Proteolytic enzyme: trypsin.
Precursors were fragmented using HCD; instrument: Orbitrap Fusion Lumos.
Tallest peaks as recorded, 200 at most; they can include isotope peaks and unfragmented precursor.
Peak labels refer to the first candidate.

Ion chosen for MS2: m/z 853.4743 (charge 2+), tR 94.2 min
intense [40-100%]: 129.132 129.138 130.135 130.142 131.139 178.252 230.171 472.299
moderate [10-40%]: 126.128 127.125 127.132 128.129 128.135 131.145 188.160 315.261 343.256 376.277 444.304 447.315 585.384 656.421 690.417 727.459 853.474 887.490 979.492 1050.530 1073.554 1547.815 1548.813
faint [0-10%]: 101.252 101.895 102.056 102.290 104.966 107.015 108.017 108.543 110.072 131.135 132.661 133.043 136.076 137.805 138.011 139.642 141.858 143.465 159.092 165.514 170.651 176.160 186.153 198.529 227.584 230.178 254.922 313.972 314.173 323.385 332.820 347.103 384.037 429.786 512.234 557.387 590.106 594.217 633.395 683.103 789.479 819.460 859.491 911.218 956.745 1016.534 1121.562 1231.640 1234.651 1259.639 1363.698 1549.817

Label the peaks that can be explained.
376.277 -> y1, 447.315 -> y2, 633.395 -> y3, 690.417 -> y4, 819.460 -> y5, 979.492 -> y6, 1050.530 -> y7, 1121.562 -> y8, 1234.651 -> y9, 1363.698 -> y10, 343.256 -> b1, 472.299 -> b2, 585.384 -> b3, 656.421 -> b4, 727.459 -> b5, 887.490 -> b6, 1016.534 -> b7, 1073.554 -> b8, 1259.639 -> b9, 315.261 -> a1, 444.304 -> a2, 557.387 -> a3, 859.491 -> a6, 1231.640 -> a9, 853.474 -> prec 2+, 314.173 -> int(EIA), 347.103 -> int(C(+57.02)EG), 102.056 -> E immonium, 133.043 -> C(cam) immonium, 159.092 -> W immonium, 230.171 -> tag ion, 126.128 -> reporter, 127.125 -> reporter, 127.132 -> reporter, 128.129 -> reporter, 128.135 -> reporter, 129.132 -> reporter, 129.138 -> reporter, 130.135 -> reporter, 130.142 -> reporter, 131.135 -> reporter, 131.139 -> reporter, 131.145 -> reporter

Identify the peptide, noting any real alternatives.
1. (+229.16)-IEIAAC(+57.02)EGWAK(+229.16), 99%